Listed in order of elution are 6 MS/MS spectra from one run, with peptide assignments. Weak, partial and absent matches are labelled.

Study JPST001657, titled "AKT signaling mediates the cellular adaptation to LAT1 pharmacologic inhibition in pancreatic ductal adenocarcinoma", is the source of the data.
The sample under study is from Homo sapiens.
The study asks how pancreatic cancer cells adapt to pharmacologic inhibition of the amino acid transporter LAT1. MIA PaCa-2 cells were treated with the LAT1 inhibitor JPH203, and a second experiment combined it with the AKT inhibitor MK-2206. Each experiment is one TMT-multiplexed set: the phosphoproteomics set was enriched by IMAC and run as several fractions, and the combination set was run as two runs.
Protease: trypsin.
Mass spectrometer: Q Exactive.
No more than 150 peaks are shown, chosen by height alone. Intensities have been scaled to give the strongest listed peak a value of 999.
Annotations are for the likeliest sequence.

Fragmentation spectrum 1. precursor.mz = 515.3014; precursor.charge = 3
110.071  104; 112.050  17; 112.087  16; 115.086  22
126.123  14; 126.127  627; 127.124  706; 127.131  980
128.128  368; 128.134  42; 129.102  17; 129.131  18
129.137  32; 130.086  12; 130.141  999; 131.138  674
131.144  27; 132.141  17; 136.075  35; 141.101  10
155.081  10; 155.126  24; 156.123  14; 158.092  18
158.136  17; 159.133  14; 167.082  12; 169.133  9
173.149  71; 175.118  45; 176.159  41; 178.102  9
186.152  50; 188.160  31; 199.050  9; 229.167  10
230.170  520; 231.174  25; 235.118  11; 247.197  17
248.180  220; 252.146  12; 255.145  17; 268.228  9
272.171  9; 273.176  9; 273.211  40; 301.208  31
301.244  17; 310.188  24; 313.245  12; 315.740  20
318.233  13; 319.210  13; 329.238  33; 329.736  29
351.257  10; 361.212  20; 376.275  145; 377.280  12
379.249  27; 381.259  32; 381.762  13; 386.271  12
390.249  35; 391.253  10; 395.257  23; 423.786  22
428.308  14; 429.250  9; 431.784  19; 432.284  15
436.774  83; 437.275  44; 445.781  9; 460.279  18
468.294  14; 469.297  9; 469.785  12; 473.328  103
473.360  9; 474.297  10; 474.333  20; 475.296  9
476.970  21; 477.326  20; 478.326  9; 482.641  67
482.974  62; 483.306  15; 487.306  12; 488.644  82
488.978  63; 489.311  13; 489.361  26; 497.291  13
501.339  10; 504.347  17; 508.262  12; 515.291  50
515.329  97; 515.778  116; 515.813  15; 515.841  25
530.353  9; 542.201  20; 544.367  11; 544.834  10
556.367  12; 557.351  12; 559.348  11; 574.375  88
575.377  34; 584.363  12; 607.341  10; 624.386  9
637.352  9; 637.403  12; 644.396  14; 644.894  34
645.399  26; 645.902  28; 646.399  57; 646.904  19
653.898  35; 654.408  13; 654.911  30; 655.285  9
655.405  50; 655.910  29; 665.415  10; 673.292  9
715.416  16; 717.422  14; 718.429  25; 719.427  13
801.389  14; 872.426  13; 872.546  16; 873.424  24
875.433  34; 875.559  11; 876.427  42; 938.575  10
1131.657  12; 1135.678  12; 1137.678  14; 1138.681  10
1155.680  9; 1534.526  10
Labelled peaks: nothing assigned
Best match: no peptide assigned
Neutral mass: 1542.882 Da

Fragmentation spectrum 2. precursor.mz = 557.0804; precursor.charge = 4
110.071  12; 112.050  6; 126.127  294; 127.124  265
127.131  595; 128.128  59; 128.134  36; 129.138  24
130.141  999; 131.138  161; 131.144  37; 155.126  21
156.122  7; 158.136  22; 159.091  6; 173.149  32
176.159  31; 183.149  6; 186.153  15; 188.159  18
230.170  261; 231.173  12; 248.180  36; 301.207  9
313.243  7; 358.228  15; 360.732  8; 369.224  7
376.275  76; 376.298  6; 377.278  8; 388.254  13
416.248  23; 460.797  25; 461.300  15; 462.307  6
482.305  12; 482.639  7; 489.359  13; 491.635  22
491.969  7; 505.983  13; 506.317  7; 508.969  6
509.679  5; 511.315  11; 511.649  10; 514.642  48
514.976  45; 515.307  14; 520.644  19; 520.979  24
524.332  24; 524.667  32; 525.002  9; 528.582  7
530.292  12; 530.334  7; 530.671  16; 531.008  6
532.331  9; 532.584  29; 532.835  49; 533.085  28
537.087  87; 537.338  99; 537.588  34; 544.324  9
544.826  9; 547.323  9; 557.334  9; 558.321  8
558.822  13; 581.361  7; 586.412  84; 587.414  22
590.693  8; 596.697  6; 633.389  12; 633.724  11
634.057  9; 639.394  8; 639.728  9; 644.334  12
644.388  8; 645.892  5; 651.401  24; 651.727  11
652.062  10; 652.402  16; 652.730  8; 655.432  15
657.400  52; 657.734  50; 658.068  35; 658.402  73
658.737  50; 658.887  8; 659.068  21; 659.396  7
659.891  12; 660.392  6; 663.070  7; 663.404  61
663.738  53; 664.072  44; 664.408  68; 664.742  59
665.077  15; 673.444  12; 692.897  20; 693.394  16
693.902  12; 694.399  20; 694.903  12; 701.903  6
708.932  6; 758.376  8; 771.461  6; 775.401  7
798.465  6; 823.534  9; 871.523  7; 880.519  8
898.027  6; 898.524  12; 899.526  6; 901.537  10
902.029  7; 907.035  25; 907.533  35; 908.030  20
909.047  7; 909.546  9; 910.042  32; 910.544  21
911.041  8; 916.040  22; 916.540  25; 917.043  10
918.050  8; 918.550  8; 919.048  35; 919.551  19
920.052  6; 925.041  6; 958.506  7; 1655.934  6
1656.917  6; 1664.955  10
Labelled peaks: 376.275: y1+, 489.359: y2+, 586.412: y3+, 416.248: b1+, 530.292: b2+, 644.334: b3+, 758.376: b4+, 491.635: b6+++, 655.432: y4-H3PO4+, 547.323: y5-NH3++, 771.461: b7-H3PO4++, 388.254: a1+, 532.584: precursor-H3PO4++++, 159.091: immonium W, 230.170: intact tag, 126.127: reporter ion, 127.124: reporter ion, 127.131: reporter ion, 128.128: reporter ion, 128.134: reporter ion, 129.138: reporter ion, 130.141: reporter ion, 131.138: reporter ion, 131.144: reporter ion, 231.173: intact tag isotope, 377.278: y1+ isotope, 491.969: b6+++ isotope, 532.835: precursor-H3PO4++++ isotope, 533.085: precursor-H3PO4++++ 2nd isotope, 587.414: y3+ isotope
Best match: (tmt)-WNNNK(tmt)K(tmt)S(ph)PIK(tmt), almost certain, 98%
Calculated mass: 2224.2905 Da | Precursor error: +0.9 ppm | Source protein: Deoxynucleotidyltransferase terminal-interacting protein 2 (DNTTIP2, Q5QJE6) | Residues: 375-384 | Neutral mass: 2224.292 Da | Order not fixed by the main ion series: none

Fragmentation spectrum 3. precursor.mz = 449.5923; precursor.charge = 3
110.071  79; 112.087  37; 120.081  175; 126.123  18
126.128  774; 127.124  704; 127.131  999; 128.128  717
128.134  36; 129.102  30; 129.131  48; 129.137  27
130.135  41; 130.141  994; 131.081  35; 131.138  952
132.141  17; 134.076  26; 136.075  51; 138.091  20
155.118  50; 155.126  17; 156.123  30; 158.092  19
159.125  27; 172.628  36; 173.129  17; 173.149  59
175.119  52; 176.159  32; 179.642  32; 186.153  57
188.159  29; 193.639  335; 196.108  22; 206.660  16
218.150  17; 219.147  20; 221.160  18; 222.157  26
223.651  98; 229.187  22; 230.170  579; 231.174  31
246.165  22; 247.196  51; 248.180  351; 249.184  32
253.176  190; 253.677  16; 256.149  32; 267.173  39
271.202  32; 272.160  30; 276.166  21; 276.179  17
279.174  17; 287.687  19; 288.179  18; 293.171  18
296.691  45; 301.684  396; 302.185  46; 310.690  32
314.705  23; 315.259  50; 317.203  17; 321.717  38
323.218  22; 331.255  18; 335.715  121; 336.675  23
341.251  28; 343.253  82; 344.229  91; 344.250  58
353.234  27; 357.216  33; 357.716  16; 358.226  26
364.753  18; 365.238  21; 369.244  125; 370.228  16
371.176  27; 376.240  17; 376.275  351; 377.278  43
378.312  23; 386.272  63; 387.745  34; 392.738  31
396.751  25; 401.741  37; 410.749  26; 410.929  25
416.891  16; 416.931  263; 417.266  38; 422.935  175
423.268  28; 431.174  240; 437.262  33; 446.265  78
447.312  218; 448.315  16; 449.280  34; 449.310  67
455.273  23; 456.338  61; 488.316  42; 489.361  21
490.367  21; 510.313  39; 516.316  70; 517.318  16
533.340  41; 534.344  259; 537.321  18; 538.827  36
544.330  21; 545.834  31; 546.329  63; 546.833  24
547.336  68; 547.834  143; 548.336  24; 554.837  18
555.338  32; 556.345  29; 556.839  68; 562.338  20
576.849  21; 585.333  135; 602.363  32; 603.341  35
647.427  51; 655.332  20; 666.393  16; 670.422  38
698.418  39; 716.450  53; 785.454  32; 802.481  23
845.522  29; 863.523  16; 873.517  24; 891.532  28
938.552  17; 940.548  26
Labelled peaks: 376.275: y1+, 447.312: y2+, 534.344: y3+, 647.427: y4+, 386.272: b1+, 193.639: b1++, 533.340: b2+, 267.173: b2++, 716.450: y5-H3PO4+, 863.523: y6-H3PO4+, 516.316: b2-NH3+, 602.363: b3-H3PO4+, 301.684: b3-H3PO4++, 358.226: b4-H3PO4++, 802.481: b5-H3PO4+, 401.741: b5-H3PO4++, 873.517: b6-H3PO4+, 437.262: b6-H3PO4++, 416.931: precursor-H3PO4+++, 272.160: internal LSA, 112.087: immonium R-NH3, 120.081: immonium F, 230.170: intact tag, 126.123: reporter ion, 126.128: reporter ion, 127.124: reporter ion, 127.131: reporter ion, 128.128: reporter ion, 128.134: reporter ion, 129.131: reporter ion, 129.137: reporter ion, 130.135: reporter ion, 130.141: reporter ion, 131.138: reporter ion, 132.141: reporter ion isotope, 231.174: intact tag isotope, 302.185: b3-H3PO4++ isotope, 377.278: y1+ isotope, 417.266: precursor-H3PO4+++ isotope, 448.315: y2+ isotope, 517.318: b2-NH3+ isotope
Best match: (tmt)-RFS(ph)LSAK(tmt), highly likely, 90%
Calculated mass: 1345.7525 Da | Precursor error: +1.9 ppm | Source protein: Protein polybromo-1 (PBRM1, Q86U86) | Residues: 1276-1282 | Neutral mass: 1345.755 Da | Order not fixed by the main ion series: none

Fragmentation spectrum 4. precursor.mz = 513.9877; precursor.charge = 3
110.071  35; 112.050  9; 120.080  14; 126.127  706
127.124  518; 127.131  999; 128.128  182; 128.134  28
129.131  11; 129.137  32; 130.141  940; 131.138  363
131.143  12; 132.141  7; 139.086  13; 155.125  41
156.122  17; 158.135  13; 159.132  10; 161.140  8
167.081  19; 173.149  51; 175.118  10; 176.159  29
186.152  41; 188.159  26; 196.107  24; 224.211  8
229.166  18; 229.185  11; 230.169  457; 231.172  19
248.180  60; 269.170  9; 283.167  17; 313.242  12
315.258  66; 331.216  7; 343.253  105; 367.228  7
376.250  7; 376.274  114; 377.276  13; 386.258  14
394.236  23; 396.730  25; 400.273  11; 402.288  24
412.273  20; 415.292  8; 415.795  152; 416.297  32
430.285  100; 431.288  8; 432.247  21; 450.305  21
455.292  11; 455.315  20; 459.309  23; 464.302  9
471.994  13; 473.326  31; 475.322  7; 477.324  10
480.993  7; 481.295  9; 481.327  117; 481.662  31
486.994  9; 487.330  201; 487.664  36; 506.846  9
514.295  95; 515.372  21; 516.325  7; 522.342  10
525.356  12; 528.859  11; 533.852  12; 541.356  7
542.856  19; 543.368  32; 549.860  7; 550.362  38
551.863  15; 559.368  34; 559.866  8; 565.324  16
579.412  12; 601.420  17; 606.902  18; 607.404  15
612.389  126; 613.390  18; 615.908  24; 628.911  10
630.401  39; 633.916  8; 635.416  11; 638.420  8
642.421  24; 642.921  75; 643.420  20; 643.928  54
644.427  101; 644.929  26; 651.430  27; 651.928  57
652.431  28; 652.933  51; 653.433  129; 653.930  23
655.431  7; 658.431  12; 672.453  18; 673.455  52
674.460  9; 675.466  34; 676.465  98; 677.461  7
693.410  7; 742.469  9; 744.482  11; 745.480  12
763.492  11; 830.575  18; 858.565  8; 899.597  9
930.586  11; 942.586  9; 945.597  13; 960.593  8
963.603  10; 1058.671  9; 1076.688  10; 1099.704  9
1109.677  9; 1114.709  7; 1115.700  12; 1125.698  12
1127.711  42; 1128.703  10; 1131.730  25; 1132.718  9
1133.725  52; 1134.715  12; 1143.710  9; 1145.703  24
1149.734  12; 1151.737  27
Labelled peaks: 376.274: y1+, 473.326: y2+, 830.575: y3+, 415.795: y3++, 343.253: b1+, 430.285: b2+, 543.368: b3+, 455.315: y2-H2O+, 899.597: y4-H3PO4+, 450.305: y4-H3PO4++, 506.846: y5-H3PO4++, 550.362: y6-H3PO4++, 412.273: b2-H2O+, 525.356: b3-H2O+, 612.389: b4-H3PO4+, 533.852: b6-H3PO4++, 315.258: a1+, 402.288: a2+, 481.327: precursor-H3PO4+++, 230.169: intact tag, 126.127: reporter ion, 127.124: reporter ion, 127.131: reporter ion, 128.128: reporter ion, 128.134: reporter ion, 129.131: reporter ion, 129.137: reporter ion, 130.141: reporter ion, 131.138: reporter ion, 131.143: reporter ion, 132.141: reporter ion isotope, 231.172: intact tag isotope, 377.276: y1+ isotope, 416.297: y3++ isotope, 431.288: b2+ isotope, 481.662: precursor-H3PO4+++ isotope, 613.390: b4-H3PO4+ isotope
Best match: (tmt)-LSLS(ph)K(tmt)PK(tmt), highly likely, 90%
Calculated mass: 1538.9406 Da | Precursor error: +0.5 ppm | Source protein: RecQ-like DNA helicase BLM (BLM, P54132) | Residues: 25-31 | Neutral mass: 1538.941 Da | Order not fixed by the main ion series: none

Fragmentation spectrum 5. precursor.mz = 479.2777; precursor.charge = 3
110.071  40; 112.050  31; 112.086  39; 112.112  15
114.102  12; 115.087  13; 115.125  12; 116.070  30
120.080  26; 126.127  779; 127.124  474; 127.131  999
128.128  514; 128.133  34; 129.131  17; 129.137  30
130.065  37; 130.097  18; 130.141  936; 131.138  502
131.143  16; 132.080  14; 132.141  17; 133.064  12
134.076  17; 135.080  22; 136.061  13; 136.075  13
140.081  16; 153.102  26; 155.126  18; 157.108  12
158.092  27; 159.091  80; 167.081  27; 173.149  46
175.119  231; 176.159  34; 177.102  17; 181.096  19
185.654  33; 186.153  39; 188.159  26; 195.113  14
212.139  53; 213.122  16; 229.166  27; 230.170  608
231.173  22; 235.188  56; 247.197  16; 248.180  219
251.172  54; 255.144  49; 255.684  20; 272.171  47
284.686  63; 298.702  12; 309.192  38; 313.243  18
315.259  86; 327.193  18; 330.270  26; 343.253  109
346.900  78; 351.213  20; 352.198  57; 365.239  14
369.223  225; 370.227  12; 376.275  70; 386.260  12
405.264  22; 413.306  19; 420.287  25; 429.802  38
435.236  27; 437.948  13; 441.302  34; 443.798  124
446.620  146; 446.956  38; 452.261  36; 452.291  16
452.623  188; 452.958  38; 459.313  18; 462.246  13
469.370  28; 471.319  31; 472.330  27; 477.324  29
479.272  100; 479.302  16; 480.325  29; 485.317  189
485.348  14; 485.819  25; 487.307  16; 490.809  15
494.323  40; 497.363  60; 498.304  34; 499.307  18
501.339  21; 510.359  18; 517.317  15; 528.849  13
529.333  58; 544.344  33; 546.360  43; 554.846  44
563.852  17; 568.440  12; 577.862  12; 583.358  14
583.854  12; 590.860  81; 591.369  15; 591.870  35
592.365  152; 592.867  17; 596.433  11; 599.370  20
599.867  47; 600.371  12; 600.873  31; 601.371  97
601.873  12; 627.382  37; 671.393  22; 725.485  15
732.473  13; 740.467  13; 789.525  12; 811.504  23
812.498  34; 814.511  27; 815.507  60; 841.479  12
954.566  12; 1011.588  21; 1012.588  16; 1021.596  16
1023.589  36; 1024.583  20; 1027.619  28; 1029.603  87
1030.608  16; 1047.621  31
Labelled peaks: 175.119: y1+, 272.171: y2+, 369.223: y3+, 343.253: b1+, 529.333: b2+, 443.798: b3++, 157.108: y1-H2O+, 158.092: y1-NH3+, 255.144: y2-NH3+, 351.213: y3-H2O+, 352.198: y3-NH3+, 452.261: y4-H3PO4+, 405.264: y5-H3PO4++, 498.304: y6-H3PO4++, 485.317: b4-H3PO4++, 315.259: a1+, 501.339: a2+, 446.620: precursor-H3PO4+++, 112.086: immonium R-NH3, 159.091: immonium W, 230.170: intact tag, 126.127: reporter ion, 127.124: reporter ion, 127.131: reporter ion, 128.128: reporter ion, 128.133: reporter ion, 129.131: reporter ion, 129.137: reporter ion, 130.141: reporter ion, 131.138: reporter ion, 131.143: reporter ion, 132.141: reporter ion isotope, 231.173: intact tag isotope, 370.227: y3+ isotope, 446.956: precursor-H3PO4+++ isotope, 485.819: b4-H3PO4++ isotope
Best match: (tmt)-LWK(tmt)T(ph)PPR, highly likely, 90%
Calculated mass: 1434.8154 Da | Precursor error: -2.9 ppm | Source protein: Ankyrin repeat and LEM domain-containing protein 2 (ANKLE2, Q86XL3) | Residues: 538-544 | Neutral mass: 1434.811 Da | Order not fixed by the main ion series: none

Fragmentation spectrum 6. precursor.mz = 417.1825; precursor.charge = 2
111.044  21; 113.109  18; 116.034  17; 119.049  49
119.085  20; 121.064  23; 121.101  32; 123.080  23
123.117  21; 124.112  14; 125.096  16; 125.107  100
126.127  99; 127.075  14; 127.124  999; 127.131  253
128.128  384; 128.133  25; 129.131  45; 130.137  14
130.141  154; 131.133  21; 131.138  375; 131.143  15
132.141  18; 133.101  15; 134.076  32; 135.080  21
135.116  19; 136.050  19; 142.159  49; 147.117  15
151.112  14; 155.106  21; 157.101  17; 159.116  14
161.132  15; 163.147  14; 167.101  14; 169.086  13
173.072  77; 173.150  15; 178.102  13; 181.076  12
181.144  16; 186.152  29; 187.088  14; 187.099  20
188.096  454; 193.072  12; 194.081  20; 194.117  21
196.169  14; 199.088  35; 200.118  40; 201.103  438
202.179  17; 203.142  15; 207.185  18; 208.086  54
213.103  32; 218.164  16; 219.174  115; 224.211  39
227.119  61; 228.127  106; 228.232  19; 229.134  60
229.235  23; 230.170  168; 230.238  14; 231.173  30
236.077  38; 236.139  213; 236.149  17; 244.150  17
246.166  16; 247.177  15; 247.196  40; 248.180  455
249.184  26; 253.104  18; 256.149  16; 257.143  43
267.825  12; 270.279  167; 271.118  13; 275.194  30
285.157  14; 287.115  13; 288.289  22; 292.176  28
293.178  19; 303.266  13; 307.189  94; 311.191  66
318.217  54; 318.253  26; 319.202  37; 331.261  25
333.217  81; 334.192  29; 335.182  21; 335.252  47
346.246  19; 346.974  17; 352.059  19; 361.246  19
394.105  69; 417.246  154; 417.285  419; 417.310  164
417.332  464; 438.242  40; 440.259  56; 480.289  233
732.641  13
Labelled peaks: nothing assigned
Best match: no peptide assigned
Neutral mass: 832.350 Da